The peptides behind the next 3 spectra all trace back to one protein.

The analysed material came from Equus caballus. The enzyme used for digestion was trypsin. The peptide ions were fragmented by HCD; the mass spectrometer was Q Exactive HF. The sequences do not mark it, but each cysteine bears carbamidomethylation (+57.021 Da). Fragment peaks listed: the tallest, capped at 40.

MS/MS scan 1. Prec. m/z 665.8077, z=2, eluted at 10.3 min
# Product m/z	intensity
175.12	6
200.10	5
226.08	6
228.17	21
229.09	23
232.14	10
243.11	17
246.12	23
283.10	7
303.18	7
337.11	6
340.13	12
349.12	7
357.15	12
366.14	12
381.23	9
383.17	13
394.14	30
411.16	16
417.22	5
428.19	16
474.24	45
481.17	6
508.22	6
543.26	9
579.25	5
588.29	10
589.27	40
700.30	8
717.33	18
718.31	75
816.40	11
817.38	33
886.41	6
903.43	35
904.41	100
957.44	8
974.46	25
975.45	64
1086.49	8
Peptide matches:
#1 GGNQASVENGNAGR 99%
Peak identities: 175.12 = y1; 229.09 = b3; 232.14 = y2; 243.11 = internal-GNA; 303.18 = y3; 340.13 = b4-NH3; 357.15 = b4; 411.16 = b5-NH3; 417.22 = y4; 428.19 = b5; 474.24 = y5; 588.29 = y6; 700.30 = y7-NH3; 717.33 = y7; 816.40 = y8; 886.41 = y9-NH3; 903.43 = y9; 957.44 = y10-NH3; 974.46 = y10

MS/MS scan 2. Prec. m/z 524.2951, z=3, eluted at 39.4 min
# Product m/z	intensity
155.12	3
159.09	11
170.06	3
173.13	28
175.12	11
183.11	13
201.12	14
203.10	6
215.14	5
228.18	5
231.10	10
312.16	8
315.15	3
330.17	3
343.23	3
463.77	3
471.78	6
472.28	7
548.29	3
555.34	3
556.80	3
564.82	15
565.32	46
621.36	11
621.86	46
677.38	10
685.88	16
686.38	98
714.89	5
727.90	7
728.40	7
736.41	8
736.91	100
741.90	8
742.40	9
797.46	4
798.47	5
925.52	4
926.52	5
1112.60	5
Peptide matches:
#1 VTEIWQELLQRR 99%
Peak identities: 159.09 = imm. W; 173.13 = a2; 175.12 = y1; 183.11 = b2-H2O; 201.12 = b2; 312.16 = b3-H2O; 330.17 = b3; 343.23 = y5^2; 471.78 = y7^2; 555.34 = y4-NH3; 564.82 = y8^2; 621.36 = y9^2; 685.88 = y10^2; 736.41 = y11^2; 797.46 = y6-NH3; 925.52 = y7-NH3; 1112.60 = b9

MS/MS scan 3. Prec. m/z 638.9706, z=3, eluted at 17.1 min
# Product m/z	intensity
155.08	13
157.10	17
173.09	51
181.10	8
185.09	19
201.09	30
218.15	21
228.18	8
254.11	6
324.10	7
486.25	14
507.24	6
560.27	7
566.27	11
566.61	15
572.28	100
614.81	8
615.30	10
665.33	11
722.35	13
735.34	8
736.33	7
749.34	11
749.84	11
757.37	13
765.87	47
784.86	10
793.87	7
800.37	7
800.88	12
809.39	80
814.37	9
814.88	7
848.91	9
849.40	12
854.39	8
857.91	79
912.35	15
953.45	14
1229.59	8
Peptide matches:
#1 AEPSSNTTEQIRDMHAK 99%
Peak identities: 157.10 = internal-PS-CO; 173.09 = a2; 185.09 = internal-PS; 201.09 = b2; 218.15 = y2; 486.25 = y4; 572.28 = y15^3; 614.81 = y10^2; 615.30 = y10^2 M+1; 665.33 = y11^2; 722.35 = y12^2; 757.37 = y6; 765.87 = y13^2; 800.37 = y14-H2O^2; 809.39 = y14^2; 848.91 = y15-H2O^2; 849.40 = y15-NH3^2; 857.91 = y15^2

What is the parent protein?
Superoxide dismutase [Cu-Zn] (SOD3, A0A9L0SUY6).

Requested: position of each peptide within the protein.
AEPSSNTTEQIRDMHAK (77-93), VTEIWQELLQRR (94-105), GGNQASVENGNAGR (246-259).

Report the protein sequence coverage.
Coverage by residue: 43 of 296 (15%).